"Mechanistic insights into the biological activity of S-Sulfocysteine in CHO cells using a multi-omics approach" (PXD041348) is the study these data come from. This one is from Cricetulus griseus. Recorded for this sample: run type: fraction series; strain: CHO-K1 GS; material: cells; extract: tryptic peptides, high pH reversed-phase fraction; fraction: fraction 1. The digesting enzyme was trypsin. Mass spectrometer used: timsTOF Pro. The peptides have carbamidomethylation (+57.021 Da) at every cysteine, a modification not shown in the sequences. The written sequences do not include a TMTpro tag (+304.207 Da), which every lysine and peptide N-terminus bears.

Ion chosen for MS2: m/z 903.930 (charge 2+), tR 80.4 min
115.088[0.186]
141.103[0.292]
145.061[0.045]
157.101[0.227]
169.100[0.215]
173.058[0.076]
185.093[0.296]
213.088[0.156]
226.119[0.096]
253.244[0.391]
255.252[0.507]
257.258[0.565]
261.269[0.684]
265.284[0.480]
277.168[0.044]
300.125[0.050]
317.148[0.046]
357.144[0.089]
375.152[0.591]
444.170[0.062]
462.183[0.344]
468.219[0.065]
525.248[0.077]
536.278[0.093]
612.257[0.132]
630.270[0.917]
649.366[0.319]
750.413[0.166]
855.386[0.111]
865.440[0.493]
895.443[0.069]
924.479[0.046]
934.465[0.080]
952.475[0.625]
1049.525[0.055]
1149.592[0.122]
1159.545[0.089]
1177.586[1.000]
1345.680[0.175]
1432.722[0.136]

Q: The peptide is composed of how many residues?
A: Residue count: 15.

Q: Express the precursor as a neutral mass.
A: 1805.845 Da, i.e. (m/z − 1.00728) × 2.

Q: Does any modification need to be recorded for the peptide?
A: None.

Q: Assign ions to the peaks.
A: y4 = 375.152, y5 = 462.183, y7 = 630.270, y9 = 855.386, b2 = 536.278, b3 = 649.366, b4 = 750.413, b5 = 865.440, b6 = 952.475, b7 = 1049.525, b8 = 1177.586, b10 = 1345.680, b11 = 1432.722, y2-18 = 145.061, y4-18 = 357.144, y5-18 = 444.170, y7-18 = 612.257, b6-18 = 934.465, a6 = 924.479, a8 = 1149.592, int SP = 185.093, int PD = 213.088, int PQ = 226.119

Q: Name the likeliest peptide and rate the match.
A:
1. CALTDSPQPASPDGS [0.99]

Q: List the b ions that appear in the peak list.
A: b2, b3, b4, b5, b6, b7, b8, b10 and b11.